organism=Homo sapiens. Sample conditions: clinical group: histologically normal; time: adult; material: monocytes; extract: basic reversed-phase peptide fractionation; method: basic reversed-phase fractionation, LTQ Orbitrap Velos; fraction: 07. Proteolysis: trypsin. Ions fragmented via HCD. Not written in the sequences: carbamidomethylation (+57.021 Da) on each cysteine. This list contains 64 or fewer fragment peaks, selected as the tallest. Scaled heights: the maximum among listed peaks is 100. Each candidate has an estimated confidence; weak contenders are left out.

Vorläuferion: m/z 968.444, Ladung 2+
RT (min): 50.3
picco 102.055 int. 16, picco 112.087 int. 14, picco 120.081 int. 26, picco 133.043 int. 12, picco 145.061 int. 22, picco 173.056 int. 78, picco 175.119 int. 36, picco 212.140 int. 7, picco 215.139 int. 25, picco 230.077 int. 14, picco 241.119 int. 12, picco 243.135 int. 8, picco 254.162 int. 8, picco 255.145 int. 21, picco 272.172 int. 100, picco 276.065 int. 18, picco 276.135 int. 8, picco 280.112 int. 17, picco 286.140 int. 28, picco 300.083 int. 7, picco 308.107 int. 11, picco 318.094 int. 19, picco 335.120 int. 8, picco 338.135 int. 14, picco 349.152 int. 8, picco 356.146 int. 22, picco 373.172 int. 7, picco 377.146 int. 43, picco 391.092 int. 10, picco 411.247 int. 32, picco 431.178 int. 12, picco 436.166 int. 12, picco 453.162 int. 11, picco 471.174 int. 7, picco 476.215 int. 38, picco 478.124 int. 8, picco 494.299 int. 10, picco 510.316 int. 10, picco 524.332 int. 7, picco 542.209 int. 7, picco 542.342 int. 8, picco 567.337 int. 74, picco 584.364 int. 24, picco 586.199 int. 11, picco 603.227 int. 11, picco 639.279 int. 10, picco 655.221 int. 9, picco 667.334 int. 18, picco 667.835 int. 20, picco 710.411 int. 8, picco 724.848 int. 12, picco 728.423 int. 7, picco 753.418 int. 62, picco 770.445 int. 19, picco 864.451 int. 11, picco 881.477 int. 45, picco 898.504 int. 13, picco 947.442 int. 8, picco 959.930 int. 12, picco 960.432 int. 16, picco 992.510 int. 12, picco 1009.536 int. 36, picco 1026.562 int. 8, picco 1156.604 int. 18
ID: (+43.01)-ELSDDCFQQWGVRPR - 0.99
Modified residues: carbamylation on the N-terminus
Share of listed intensity explained: 74%
Taxon: Homo sapiens
Measured neutral mass: 1934.873 Da
Order taken from the database: C6-F7, G11-R13
Peak labels:
| m/z | ion |
|---|---|
| 272.172 | y2 |
| 173.056 | b1 |
| 567.337 | y5-NH3 |
| 753.418 | y6-NH3 |
| 881.477 | y7-NH3 |
| 175.119 | y1 |
| 1009.536 | y8-NH3 |
| 411.247 | y3-NH3 |
| 286.140 | b2 |
| 120.081 | immonium F |
| 584.364 | y5 |
| 145.061 | a1 |
| 255.145 | y2-NH3 |
| 667.835 | y10^2 isotope |
| 770.445 | y6 |
| 318.094 | internal SDD |
| 276.065 | internal DC |
| 1156.604 | y9-NH3 |
| 667.334 | y10^2 |
| 280.112 | internal CF-CO |
| 960.432 | parent-NH3^2 isotope |
| 102.055 | immonium E |
| 112.087 | immonium R-NH3 |
| 898.504 | y7 |
| 133.043 | immonium C(cam) |
| 431.178 | internal LSDD |
| 959.930 | parent-NH3^2 |
| 724.848 | y11^2 |
| 436.166 | internal CFQ |
| 308.107 | internal CF |
| 603.227 | b5 |
| 510.316 | y4-NH3 |
| 391.092 | internal DDC |
| 1026.562 | y8 |
| 276.135 | internal FQ |
| 254.162 | y2-H2O |
| 478.124 | internal SDDC |
| 300.083 | internal SDD-H2O |
| 373.172 | b3 |